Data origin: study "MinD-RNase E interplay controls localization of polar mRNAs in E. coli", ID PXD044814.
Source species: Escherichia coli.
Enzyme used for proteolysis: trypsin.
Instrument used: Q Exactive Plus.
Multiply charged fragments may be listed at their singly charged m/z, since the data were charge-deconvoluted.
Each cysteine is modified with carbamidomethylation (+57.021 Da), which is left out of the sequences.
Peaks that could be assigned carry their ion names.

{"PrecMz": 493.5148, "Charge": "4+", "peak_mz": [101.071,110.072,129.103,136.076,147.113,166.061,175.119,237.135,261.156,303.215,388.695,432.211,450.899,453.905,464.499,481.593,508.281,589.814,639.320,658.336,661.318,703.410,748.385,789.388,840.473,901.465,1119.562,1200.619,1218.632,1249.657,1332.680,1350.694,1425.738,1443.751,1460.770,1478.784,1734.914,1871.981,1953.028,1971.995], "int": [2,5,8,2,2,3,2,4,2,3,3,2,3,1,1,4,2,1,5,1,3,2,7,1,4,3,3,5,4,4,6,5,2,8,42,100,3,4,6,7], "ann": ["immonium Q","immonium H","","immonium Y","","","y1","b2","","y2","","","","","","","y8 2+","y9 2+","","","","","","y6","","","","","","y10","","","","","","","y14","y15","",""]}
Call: VHTQKQAYILQNEDKR [90%]
Formula: C85H139N27O27 | Calculated mass: 1970.0334 Da | Intensity explained: 12% | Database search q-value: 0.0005 | Organism: Escherichia coli | Measured neutral mass: 1970.030 Da | Order not fixed by the main ion series: T3-Q6, Q11-D14